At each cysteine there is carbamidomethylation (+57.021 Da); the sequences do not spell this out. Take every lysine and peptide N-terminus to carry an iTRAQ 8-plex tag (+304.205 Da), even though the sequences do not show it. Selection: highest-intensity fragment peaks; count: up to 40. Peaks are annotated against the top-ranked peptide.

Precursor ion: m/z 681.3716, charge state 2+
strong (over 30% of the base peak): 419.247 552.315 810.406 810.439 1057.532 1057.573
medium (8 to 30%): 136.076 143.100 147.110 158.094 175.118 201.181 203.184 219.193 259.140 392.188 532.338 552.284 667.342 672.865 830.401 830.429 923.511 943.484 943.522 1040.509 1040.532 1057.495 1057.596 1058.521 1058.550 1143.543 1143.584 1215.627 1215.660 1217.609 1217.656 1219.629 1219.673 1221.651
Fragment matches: y1 +R (175.118), y4 +LYT (552.315), y5 +D (667.342), y6 +Y (830.401), y7 +L (943.484), b2 +NL (532.338), b5 +YDL (923.511), y1-NH3 (158.094), y2-NH3 (259.140), imm. Y (136.076)
Proposed peptides:
1. NLYDLYTR, 99%
Modified residues: only the fixed ones
Formula: C55[13C]7H96N15[15N]O18
Monoisotopic mass: 1360.7294 Da
Mass error: -0.5 ppm
Backbone bonds with an ion: 6 of 7
Protein's organism: Felis catus
Observed mass: 1360.729 Da
Order taken from the database: Y6-T7

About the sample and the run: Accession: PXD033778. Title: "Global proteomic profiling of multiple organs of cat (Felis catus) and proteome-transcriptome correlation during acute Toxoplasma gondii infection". The sample was obtained from Felis catus. Sample conditions: time: 7 days post-infection. The peptides come from proteins digested with trypsin. Instrument of acquisition: TripleTOF 5600.